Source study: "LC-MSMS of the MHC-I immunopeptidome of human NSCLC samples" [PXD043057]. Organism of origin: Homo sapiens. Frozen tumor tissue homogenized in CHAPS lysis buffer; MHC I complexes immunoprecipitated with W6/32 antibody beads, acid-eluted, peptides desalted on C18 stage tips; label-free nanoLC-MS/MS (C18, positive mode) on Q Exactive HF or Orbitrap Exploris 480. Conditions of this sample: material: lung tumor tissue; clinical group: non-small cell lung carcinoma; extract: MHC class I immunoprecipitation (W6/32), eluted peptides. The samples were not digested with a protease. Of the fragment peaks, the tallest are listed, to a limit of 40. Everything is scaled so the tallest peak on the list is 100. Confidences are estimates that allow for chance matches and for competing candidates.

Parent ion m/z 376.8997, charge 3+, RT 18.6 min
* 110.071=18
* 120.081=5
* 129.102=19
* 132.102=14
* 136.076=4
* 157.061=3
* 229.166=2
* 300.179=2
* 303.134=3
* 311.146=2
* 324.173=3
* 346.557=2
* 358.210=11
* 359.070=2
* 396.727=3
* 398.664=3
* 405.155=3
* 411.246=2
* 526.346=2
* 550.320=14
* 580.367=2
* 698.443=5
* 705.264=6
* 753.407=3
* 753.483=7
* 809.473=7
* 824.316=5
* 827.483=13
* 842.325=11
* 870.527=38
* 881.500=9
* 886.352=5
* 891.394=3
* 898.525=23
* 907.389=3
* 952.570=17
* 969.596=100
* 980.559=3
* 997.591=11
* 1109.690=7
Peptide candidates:
  RRKEKEAVL (99%)
Theoretical neutral mass: 1127.6775 Da
Share of listed intensity explained: 56%
Bond coverage: 4 of 8
Source protein: GTP-binding protein Rit1 (RIT1, Q92963)
Position in protein: 183-191
Observed mass: 1127.677 Da
Ion assignments: {"132.102": "y1", "698.443": "b5", "809.473": "b6-H2O", "827.483": "b6", "870.527": "a7", "881.500": "b7-NH3", "898.525": "b7", "969.596": "a8", "980.559": "b8-NH3", "997.591": "b8"}